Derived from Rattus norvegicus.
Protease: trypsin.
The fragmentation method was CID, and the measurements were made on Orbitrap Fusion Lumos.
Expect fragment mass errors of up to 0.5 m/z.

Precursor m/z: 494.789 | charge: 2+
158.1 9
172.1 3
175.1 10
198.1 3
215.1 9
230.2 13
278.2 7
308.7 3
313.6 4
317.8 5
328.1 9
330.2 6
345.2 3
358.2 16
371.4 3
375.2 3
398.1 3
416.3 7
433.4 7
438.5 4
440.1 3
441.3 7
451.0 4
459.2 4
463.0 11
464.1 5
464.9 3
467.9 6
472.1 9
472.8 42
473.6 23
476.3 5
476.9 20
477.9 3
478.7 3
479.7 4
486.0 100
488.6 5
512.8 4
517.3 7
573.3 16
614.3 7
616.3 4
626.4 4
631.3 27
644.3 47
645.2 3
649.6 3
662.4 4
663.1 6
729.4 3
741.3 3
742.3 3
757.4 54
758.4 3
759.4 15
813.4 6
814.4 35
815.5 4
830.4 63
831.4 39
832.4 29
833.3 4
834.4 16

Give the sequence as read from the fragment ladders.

The precursor ion at m/z 494.789 carries charge 2+, so its neutral mass is 987.563 Da.

Starting from water plus a proton (19.018), the y series reads from the C-terminus:
y1 175.1: +156.1 = R
y3 345.2: +170.1 = a gap (could be A + V, or G + L/I, in either order)
y4 416.3: +71.1 = A
y5 517.3: +101.0 = T
y6 631.3: +114.0 = N
Intact peptide (MH+) less the final y ion: 357.3 = Q with the terminal +229.16

b-ion ladder, read starting at the N-terminus, from a single proton (1.007):
b1 358.2: +357.2 = Q with the terminal +229.16
b3 573.3: +215.1 = a gap (could be N + T, or Q + S, in either order)
b4 644.3: +71.0 = A
b5 757.4: +113.1 = L/I
b6 814.4: +57.0 = G
Final b -> MH+ less water: 156.2 = R

Answer: the peptide is (+229.16)-QNTALGR, with calculated mass 987.566 Da. Caveat: nothing in these steps tells L from I.

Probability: 99%
Assignments: 158.1 is y1-NH3, 175.1 is y1, 215.1 is y2-NH3, 328.1 is y3-NH3, 330.2 is a1, 345.2 is y3, 358.2 is b1, 416.3 is y4, 486.0 is parent-H2O^2+, 517.3 is y5, 573.3 is b3, 614.3 is y6-NH3, 616.3 is a4, 631.3 is y6, 644.3 is b4, 645.2 is b4 iso1, 729.4 is a5, 757.4 is b5, 758.4 is b5 iso1, 814.4 is b6, 815.5 is b6 iso1